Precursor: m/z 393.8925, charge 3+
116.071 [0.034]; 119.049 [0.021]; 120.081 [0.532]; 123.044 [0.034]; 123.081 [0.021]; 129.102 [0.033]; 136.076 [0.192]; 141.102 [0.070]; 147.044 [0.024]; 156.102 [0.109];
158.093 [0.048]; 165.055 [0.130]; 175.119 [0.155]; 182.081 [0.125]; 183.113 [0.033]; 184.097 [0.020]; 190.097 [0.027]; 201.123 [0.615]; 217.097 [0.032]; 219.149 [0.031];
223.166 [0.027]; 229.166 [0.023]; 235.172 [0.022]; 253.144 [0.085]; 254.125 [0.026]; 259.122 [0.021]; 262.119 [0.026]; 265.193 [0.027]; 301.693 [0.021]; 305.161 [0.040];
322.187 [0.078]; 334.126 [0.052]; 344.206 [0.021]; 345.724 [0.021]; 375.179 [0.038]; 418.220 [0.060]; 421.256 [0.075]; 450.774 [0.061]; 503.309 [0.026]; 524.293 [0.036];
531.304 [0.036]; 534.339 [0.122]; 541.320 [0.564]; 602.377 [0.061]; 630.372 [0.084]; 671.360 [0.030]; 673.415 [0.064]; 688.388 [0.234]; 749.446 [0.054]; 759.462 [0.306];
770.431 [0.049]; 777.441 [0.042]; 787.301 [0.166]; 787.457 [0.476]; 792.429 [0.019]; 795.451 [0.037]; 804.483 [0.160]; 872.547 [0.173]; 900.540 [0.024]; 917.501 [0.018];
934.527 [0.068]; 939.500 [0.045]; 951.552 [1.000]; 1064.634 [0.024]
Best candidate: DIFNRLVFR
Estimated probability: 99%
Mods: none | Error: -0.3 ppm | Matched intensity: 52% | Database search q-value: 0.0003 | Measured neutral mass: 1178.656 Da
Assignments:
116.071 [0.034] (unknown); 119.049 [0.021] (unknown); 120.081 [0.532] (imm F); 123.044 [0.034] (unknown); 123.081 [0.021] (unknown); 129.102 [0.033] (unknown); 136.076 [0.192] (unknown); 141.102 [0.070] (unknown); 147.044 [0.024] (unknown); 156.102 [0.109] (unknown);
158.093 [0.048] (y1-17); 165.055 [0.130] (unknown); 175.119 [0.155] (y1); 182.081 [0.125] (unknown); 183.113 [0.033] (unknown); 184.097 [0.020] (unknown); 190.097 [0.027] (unknown); 201.123 [0.615] (a2); 217.097 [0.032] (unknown); 219.149 [0.031] (unknown);
223.166 [0.027] (unknown); 229.166 [0.023] (unknown); 235.172 [0.022] (unknown); 253.144 [0.085] (unknown); 254.125 [0.026] (unknown); 259.122 [0.021] (unknown); 262.119 [0.026] (int. FN); 265.193 [0.027] (unknown); 301.693 [0.021] (unknown); 305.161 [0.040] (y2-17);
322.187 [0.078] (y2); 334.126 [0.052] (unknown); 344.206 [0.021] (unknown); 345.724 [0.021] (y5^2); 375.179 [0.038] (unknown); 418.220 [0.060] (int. FNR); 421.256 [0.075] (y3); 450.774 [0.061] (unknown); 503.309 [0.026] (unknown); 524.293 [0.036] (unknown);
531.304 [0.036] (int. IFNR); 534.339 [0.122] (y4); 541.320 [0.564] (unknown); 602.377 [0.061] (unknown); 630.372 [0.084] (unknown); 671.360 [0.030] (unknown); 673.415 [0.064] (y5-17); 688.388 [0.234] (unknown); 749.446 [0.054] (unknown); 759.462 [0.306] (unknown);
770.431 [0.049] (unknown); 777.441 [0.042] (unknown); 787.301 [0.166] (unknown); 787.457 [0.476] (y6-17); 792.429 [0.019] (unknown); 795.451 [0.037] (unknown); 804.483 [0.160] (y6); 872.547 [0.173] (unknown); 900.540 [0.024] (unknown); 917.501 [0.018] (unknown);
934.527 [0.068] (y7-17); 939.500 [0.045] (unknown); 951.552 [1.000] (y7); 1064.634 [0.024] (y8)

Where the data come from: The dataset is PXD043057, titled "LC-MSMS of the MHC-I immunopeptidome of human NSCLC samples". Species sampled: Homo sapiens. No protease was used to prepare these peptides. MS instrument: orbitrap.